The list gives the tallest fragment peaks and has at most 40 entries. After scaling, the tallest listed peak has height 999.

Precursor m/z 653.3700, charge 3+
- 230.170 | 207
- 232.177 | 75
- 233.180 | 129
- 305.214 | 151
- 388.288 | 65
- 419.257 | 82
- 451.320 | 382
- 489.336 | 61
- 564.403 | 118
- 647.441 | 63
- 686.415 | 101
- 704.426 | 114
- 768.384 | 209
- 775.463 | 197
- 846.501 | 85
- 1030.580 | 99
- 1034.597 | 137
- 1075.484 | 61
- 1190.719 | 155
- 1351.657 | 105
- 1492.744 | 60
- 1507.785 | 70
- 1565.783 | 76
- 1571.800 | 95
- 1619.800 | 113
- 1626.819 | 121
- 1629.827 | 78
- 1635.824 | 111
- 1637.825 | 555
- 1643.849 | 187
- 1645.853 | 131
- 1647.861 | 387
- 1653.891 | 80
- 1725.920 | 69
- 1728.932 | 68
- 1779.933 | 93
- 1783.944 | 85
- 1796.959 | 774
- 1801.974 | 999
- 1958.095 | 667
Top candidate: (+304.21)-LASQAANSEAM(+15.99)IK(+304.21)
How sure: confident, 99%
Modified residues: a TMTpro tag on the N-terminus, oxidation on M11 and a TMTpro tag on K13
Formula: C71[13C]14H146N18[15N]4O27S
Calculated monoisotopic mass: 1957.0800 Da
Error: +4.2 ppm
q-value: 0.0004
From protein: 17-beta-hydroxysteroid dehydrogenase 14 (LOC103058978, A0A9F2WI73)
Position in protein: 203-215
Taxon: Python bivittatus
Explained peaks:
p	1958.095
y1	451.320
b5	775.463
whole tag	305.214
y2	564.403
b4	704.426
b4-H2O	686.415
b6	846.501
b12	1507.785
y3-CH4SO	647.441
b2	489.336

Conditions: Sample source (organism): Python bivittatus. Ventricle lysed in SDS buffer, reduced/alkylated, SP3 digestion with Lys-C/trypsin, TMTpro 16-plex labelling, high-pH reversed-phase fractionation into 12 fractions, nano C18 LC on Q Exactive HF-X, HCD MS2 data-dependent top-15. Experimental condition: material: heart ventricle tissue; mixed: pooled feeding timepoints (TMT multiplex). Cleaved with trypsin. What were the spectra measured on? Q Exactive HF-X. Note that fragments of known charge are reported as if singly charged.